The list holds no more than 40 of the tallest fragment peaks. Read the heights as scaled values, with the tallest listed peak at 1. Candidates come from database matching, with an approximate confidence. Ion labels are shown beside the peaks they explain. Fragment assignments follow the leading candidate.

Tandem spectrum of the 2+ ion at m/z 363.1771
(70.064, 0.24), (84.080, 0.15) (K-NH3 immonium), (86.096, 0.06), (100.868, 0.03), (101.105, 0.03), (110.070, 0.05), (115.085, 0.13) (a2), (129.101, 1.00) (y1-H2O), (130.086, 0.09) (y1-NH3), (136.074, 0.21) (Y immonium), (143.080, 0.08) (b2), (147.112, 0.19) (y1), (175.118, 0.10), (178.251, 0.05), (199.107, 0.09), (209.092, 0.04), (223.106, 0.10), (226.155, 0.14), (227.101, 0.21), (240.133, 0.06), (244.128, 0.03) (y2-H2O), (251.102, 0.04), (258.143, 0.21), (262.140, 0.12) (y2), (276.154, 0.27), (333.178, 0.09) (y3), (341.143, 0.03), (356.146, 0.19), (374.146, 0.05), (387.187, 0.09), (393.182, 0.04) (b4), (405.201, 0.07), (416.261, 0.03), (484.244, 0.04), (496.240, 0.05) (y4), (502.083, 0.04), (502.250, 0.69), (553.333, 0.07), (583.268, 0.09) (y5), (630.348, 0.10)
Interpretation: AASYADK
Reliability: 99%
PTMs: none | Monoisotopic mass: 724.3392 Da | Backbone bonds with an ion: 5 of 6 | Measured neutral mass: 724.340 Da | Residues the ladder does not order: none

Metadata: Conditions of this sample: organism: Saccharomyces cerevisiae. Digest: trypsin. The fragmentation method was HCD.